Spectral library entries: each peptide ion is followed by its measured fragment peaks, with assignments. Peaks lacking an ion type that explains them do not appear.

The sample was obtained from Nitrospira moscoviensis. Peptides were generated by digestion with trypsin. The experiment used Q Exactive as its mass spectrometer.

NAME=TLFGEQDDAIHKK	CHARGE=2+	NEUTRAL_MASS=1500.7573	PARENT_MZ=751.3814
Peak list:
Mz 110.071 Int 14 [immonium H]
Mz 120.080 Int 39 [immonium F]
Mz 129.102 Int 17 [y1-H2O]
Mz 147.113 Int 10 [y1]
Mz 187.071 Int 7 [int GE]
Mz 187.143 Int 100 [a2]
Mz 205.097 Int 10 [int FG]
Mz 215.138 Int 41 [b2]
Mz 266.160 Int 19 [int HK]
Mz 275.207 Int 10 [y2]
Mz 334.138 Int 13 [int FGE]
Mz 412.265 Int 20 [y3]
Mz 596.382 Int 7 [y5]
Mz 644.312 Int 11 [y11^2]
Mz 954.490 Int 8 [y8]
Mz 1140.543 Int 18 [y10]
Mz 1287.603 Int 15 [y11]
Est. probability: 0.99

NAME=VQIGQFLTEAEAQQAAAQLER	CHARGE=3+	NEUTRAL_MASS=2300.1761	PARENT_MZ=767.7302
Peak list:
Mz 158.092 Int 9 [y1-NH3]
Mz 175.118 Int 68 [y1]
Mz 200.138 Int 9 [a2]
Mz 211.107 Int 16 [b2-NH3]
Mz 228.133 Int 68 [b2]
Mz 271.138 Int 10 [int QAA]
Mz 284.122 Int 25 [int TEA-H2O]
Mz 299.170 Int 19 [int QIG]
Mz 302.134 Int 11 [int TEA]
Mz 304.160 Int 18 [y2]
Mz 333.154 Int 11 [int GQF]
Mz 341.217 Int 10 [b3]
Mz 417.245 Int 17 [y3]
Mz 431.175 Int 7 [int TEAE]
Mz 434.732 Int 10 [y8-H2O^2]
Mz 446.237 Int 10 [int IGQF]
Mz 498.763 Int 8 [y9-H2O^2]
Mz 545.303 Int 29 [y4]
Mz 616.338 Int 52 [y5]
Mz 670.354 Int 9 [y6-NH3]
Mz 673.363 Int 14 [b6]
Mz 687.376 Int 91 [y6]
Mz 758.412 Int 100 [y7]
Mz 786.444 Int 8 [b7]
Mz 886.470 Int 63 [y8]
Mz 997.498 Int 21 [y9-NH3]
Mz 1014.527 Int 25 [y9]
Mz 1085.563 Int 23 [y10]
Mz 1214.597 Int 14 [y11]
Est. probability: 0.99